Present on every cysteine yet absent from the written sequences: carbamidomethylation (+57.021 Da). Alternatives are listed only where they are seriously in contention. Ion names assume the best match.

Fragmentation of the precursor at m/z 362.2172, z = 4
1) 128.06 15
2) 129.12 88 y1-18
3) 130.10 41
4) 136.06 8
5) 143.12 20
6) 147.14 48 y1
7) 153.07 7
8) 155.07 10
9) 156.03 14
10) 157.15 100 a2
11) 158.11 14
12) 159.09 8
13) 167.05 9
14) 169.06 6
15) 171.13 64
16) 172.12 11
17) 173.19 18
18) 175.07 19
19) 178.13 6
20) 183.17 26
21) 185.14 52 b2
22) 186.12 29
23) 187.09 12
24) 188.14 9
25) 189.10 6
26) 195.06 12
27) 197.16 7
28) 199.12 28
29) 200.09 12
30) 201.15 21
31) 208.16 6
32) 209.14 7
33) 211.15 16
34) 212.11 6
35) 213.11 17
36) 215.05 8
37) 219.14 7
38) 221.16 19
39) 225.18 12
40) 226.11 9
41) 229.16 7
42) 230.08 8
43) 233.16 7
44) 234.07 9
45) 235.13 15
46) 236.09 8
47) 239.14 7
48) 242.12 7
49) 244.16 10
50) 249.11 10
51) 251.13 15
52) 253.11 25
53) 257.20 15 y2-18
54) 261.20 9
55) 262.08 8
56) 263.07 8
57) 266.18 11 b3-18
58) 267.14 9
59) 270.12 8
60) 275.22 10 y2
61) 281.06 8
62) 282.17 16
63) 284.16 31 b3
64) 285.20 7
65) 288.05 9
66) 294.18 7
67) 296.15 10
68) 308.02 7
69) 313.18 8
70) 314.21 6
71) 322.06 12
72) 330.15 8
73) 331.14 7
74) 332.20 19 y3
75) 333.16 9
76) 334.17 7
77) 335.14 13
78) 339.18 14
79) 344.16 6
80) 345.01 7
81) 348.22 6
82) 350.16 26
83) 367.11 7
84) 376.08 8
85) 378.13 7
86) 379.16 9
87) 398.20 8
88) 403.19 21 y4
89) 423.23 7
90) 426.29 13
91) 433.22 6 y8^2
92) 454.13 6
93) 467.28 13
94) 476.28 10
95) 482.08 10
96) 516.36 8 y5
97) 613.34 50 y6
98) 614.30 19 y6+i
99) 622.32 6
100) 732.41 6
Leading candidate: AIVVTPDHPLAGKK (prob. 99%)
PTMs: none
Elemental formula: C66H112N18O18
Error: -0.3 ppm
Intensity explained: 32%
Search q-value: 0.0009
Protein's organism: Escherichia coli
Neutral mass: 1444.840 Da
Order not shown by the fragments: A1-I2, V4-P6, D7-H8

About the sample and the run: Sample source (organism): Escherichia coli. The sample: material: cells. enzyme=trypsin. MS instrument: Orbitrap Fusion Lumos. Expect fragment mass errors of up to 0.5 m/z.